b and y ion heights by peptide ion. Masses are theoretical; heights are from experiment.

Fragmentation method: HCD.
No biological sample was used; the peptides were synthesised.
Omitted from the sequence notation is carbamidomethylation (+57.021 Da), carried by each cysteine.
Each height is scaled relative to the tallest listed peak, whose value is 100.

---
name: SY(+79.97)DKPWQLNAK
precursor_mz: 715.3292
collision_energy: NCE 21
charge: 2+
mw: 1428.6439
masses: [147.113, 218.150, 331.069, 332.193, 445.277, 446.096, 492.785, 550.298, 573.336, 574.191, 642.276, 671.813, 856.468, 857.323, 984.562, 985.382, 1098.466, 1099.589, 1212.509, 1283.546]
heights: [13, 14, 18, 15, 15, 52, 6, 17, 5, 45, 5, 10, 100, 4, 19, 13, 7, 6, 6, 14]
annotation: ["y1", "y2", "b2", "y3", "y4", "b3", "y8(2+)", "y9(2+)", "y5", "b4", "b10(2+)", "y10(2+)", "y7", "b6", "y8", "b7", "b8", "y9", "b9", "b10"]

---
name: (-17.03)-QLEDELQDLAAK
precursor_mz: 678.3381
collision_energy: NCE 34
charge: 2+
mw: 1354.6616
masses: [147.113, 218.150, 225.123, 289.187, 402.271, 469.193, 517.298, 598.235, 645.357, 711.320, 758.441, 887.483, 1002.510]
heights: [71, 63, 56, 68, 42, 78, 76, 40, 90, 9, 100, 30, 40]
annotation: ["y1", "y2", "b2", "y3", "y4", "b4", "y5", "b5", "y6", "b6", "y7", "y8", "y9"]

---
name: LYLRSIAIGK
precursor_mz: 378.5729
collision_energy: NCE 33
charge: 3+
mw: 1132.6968
masses: [147.113, 204.134, 277.155, 317.218, 372.740, 388.255, 429.282, 510.814, 546.340, 588.372, 633.372, 744.473, 746.456, 817.493, 857.557]
heights: [35, 100, 5, 17, 3, 10, 31, 25, 2, 4, 15, 2, 2, 18, 1]
annotation: ["y1", "y2", "b2", "y3", "y7(2+)", "y4", "y8(2+)", "y9(2+)", "b4", "y6", "b5", "y7", "b6", "b7", "y8"]